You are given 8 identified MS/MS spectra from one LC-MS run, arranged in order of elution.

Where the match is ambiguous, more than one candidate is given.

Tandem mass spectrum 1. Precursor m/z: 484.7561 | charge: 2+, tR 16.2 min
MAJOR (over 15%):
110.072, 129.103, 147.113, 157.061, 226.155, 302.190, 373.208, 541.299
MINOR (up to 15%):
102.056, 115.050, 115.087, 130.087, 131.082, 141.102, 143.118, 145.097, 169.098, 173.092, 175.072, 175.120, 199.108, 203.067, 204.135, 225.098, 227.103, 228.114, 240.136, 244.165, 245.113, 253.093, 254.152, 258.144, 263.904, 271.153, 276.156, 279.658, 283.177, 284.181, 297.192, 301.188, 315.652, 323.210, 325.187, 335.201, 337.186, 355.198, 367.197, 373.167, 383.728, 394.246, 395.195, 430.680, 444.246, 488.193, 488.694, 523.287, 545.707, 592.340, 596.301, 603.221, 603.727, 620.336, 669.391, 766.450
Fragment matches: 147.113: y1 +K, 276.156: y2 +E, 373.208: y3 +P, 444.246: y4 +A, 541.299: y5 +P, 271.153: y5 2+, 669.391: y6 +K, 335.201: y6 2+, 766.450: y7 +P, 383.728: y7 2+, 203.067: b2 +SD, 596.301: b6, 129.103: y1-H2O, 130.087: y1-NH3, 258.144: y2-H2O, 355.198: y3-H2O, 523.287: y5-H2O, 175.072: a2, 141.102: internal PA-CO, 169.098: internal PA, 199.108: internal PE-CO, 226.155: internal PK, 227.103: internal PE, 297.192: internal KPA, 323.210: internal PKP, 394.246: internal PKPA, 395.195: internal PAPE, 102.056: Imm-E
Possible identities:
1. SDPKPAPEK, very high

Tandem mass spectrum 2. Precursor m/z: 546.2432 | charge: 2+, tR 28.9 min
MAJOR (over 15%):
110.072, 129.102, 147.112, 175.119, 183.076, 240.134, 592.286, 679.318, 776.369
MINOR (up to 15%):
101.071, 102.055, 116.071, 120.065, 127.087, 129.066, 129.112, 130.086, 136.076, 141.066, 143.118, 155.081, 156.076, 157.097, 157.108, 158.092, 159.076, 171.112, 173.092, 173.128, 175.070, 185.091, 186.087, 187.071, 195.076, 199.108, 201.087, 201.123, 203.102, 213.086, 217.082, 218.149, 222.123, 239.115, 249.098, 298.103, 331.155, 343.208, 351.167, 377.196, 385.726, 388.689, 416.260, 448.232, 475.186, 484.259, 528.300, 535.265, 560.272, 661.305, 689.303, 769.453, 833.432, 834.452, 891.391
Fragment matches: 175.119: y1 +R, 377.196: y3 +AM, 448.232: y4 +A, 535.265: y5 +S, 592.286: y6 +G, 679.318: y7 +S, 776.369: y8 +P, 388.689: y8 2+, 891.391: y9 +D, 201.087: b2 +EA, 157.108: y1-H2O, 158.092: y1-NH3, 661.305: y7-H2O, 331.155: y7-H2O 2+, 183.076: b2-H2O, 298.103: b3-H2O, 102.055: a1, 173.092: a2, 129.112: Imm-R
Possible identities:
1. EADPSGSAAMR, very high

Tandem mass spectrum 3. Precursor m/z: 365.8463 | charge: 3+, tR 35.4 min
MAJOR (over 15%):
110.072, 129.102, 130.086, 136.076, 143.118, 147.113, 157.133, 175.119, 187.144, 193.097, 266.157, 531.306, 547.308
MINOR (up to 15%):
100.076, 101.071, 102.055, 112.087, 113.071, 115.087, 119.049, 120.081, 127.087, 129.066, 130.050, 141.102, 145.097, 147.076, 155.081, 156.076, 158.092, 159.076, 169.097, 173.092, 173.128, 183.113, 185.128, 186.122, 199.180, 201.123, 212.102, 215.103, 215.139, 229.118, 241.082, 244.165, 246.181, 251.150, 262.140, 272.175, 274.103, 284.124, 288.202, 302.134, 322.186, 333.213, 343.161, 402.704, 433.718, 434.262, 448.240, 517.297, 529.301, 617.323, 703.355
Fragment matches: 175.119: y1 +R, 531.306: y4 +PMK, 266.157: y4 2+, 703.355: y6 +GD, 402.704: y7 2+ +T, 158.092: y1-NH3, 193.097: a2, 274.103: internal TGD, 112.087: Imm-R-NH3, 136.076: Imm-Y
Possible identities:
1. GYATGDPMKR, very high

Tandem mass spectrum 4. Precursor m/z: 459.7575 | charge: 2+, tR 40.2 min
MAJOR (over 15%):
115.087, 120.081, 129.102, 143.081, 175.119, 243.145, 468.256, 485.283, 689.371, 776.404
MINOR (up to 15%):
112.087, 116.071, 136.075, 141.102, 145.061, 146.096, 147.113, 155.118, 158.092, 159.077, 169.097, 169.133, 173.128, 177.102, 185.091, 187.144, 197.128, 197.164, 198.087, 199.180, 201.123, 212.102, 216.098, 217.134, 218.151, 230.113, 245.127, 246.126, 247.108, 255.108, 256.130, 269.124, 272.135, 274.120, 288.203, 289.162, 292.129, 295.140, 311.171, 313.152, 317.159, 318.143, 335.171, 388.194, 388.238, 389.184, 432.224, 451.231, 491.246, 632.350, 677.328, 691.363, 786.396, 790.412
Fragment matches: 175.119: y1 +R, 288.203: y2 +I, 677.328: y5 +MEE, 790.412: y6 +L, 158.092: y1-NH3, 112.087: Imm-R-NH3
Possible identities:
1. KLMEEIR, high

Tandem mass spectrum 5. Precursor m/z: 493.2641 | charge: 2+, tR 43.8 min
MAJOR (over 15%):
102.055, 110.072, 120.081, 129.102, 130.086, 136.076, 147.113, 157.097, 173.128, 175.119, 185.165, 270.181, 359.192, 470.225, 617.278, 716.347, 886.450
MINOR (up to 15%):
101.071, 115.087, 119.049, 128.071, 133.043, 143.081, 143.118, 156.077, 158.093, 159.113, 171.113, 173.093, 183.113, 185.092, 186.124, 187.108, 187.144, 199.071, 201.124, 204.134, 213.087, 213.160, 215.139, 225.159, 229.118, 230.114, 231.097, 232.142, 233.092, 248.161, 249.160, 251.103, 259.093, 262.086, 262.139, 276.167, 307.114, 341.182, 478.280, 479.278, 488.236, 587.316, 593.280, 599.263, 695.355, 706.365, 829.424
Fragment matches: 147.113: y1 +K, 262.139: y2 +D, 359.192: y3 +P, 488.236: y4 +E, 617.278: y5 +E, 716.347: y6 +V, 829.424: y7 +I, 886.450: y8 +G, 157.097: b2 +VG, 270.181: b3 +I, 130.086: y1-NH3, 341.182: y3-H2O, 470.225: y4-H2O, 599.263: y5-H2O, 129.102: a2, 143.118: internal GI-CO, 171.113: internal GI, 185.092: internal PD-CO, 185.165: internal IV-CO, 201.124: internal VE-CO, 213.087: internal PD, 213.160: internal IV, 229.118: internal VE, 231.097: internal EE-CO, 259.093: internal EE, 102.055: Imm-E
Possible identities:
1. VGIVEEPDK, very high

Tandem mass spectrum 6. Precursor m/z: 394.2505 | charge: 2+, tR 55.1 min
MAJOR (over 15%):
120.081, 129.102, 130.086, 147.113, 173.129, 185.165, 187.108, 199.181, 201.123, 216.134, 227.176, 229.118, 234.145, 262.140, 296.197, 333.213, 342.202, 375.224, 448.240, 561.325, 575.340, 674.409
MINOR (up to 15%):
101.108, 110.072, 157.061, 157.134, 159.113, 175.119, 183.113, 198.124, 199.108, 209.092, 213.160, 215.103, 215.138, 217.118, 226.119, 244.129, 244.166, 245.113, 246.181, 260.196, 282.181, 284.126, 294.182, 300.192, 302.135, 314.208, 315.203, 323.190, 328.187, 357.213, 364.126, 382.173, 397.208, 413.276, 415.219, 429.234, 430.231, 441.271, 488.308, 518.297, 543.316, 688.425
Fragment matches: 147.113: y1 +K, 262.140: y2 +D, 375.224: y3 +I, 488.308: y4 +I, 575.340: y5 +S, 688.425: y6 +L, 213.160: b2 +VL, 300.192: b3 +S, 413.276: b4 +I, 129.102: y1-H2O, 130.086: y1-NH3, 244.129: y2-H2O, 245.113: y2-NH3, 357.213: y3-H2O, 282.181: b3-H2O, 185.165: a2, 296.197: internal LSI-H2O, 314.208: internal LSI, 342.202: internal IID, 429.234: internal SIID, 101.108: Imm-K
Possible identities:
1. VLSIIDK, high

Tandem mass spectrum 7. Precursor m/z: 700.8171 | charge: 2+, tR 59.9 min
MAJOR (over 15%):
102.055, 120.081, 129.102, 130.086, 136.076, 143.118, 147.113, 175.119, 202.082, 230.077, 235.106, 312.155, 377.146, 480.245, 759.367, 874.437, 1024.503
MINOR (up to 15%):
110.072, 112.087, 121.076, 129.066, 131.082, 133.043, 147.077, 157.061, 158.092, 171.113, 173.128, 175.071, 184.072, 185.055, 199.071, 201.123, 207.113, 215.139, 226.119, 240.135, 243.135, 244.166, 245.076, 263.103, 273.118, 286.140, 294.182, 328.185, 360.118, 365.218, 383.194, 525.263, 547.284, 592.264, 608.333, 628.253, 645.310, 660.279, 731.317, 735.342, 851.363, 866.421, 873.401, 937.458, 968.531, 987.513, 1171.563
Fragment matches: 147.113: y1 +K, 294.182: y2 +F, 365.218: y3 +A, 480.245: y4 +D, 866.421: y7 +EEK, 937.458: y8 +A, 1024.503: y9 +S, 1171.563: y10 +F, 230.077: b2 +ND, 377.146: b3 +F, 129.102: y1-H2O, 130.086: y1-NH3, 360.118: b3-NH3, 202.082: a2, 102.055: Imm-E, 120.081: Imm-F
Possible identities:
1. NDFSAEEKDAFK, very high

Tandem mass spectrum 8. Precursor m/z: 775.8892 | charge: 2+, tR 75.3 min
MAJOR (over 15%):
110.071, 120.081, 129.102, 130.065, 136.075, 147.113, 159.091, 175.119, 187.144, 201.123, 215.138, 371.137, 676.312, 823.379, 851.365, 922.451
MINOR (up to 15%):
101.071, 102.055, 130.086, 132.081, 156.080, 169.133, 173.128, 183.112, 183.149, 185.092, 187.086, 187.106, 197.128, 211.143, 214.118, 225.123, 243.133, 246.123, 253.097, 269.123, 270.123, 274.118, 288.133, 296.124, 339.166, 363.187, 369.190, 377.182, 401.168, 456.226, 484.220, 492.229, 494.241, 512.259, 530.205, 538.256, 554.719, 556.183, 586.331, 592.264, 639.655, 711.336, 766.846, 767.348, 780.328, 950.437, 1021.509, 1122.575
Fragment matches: 147.113: y1 +K, 363.187: y3 +SE, 492.229: y4 +E, 676.312: y6 +PS, 823.379: y7 +F, 922.451: y8 +V, 1021.509: y9 +V, 1122.575: y10 +T, 243.133: b2 +EL, 129.102: y1-H2O, 130.086: y1-NH3, 225.123: b2-H2O, 102.055: a1, 215.138: a2, 173.128: internal TV-CO, 183.112: internal TV-H2O, 185.092: internal PS, 201.123: internal TV, 270.123: internal WT-H2O, 288.133: internal WT, 401.168: internal PSES, 530.205: internal PSESE, 120.081: Imm-F, 159.091: Imm-W
Possible identities:
1. ELWTVVFPSESEK, very high

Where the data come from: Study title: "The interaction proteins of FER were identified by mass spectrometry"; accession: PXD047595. Organism(s): Arabidopsis thaliana. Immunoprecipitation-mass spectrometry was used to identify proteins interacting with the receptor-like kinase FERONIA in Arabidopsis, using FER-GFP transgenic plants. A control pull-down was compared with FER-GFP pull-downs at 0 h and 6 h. Proteolytic enzyme: trypsin. Tandem mass spectra were obtained on Q Exactive Plus by means of HCD fragmentation.